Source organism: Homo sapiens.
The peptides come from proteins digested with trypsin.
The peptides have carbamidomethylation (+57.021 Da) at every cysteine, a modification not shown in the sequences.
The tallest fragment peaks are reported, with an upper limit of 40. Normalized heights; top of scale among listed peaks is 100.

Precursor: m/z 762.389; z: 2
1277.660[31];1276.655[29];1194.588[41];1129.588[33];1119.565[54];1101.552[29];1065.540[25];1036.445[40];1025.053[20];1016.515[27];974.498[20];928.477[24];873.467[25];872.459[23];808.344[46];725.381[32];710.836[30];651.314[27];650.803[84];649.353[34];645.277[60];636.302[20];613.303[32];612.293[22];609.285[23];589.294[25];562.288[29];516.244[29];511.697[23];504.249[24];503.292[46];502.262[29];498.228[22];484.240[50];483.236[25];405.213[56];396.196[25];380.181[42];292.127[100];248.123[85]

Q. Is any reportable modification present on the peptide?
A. None to report.

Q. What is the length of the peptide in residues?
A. Its length is 13 residues.

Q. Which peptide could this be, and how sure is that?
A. YQIPLSADQLFTQ
Estimated confidence: 99%

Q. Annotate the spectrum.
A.
| m/z | ion |
|---|---|
| 248.123 | y2 |
| 292.127 | b2 |
| 405.213 | b3 |
| 484.240 | internal PLSAD |
| 502.262 | b4 |
| 612.293 | internal PLSADQ |
| 1016.515 | b9 |
| 1101.552 | y10-H2O |
| 1119.565 | y10 |
| 1129.588 | b10 |
| 1276.655 | b11 |
| 1277.660 | b11 iso1 |

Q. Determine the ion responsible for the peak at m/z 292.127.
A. Assignment for m/z 292.127: b2, i.e. the first 2 residues (YQ), charge 1+.

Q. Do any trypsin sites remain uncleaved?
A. No site was missed.

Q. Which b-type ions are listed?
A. b2, b3, b4, b9, b10 and b11.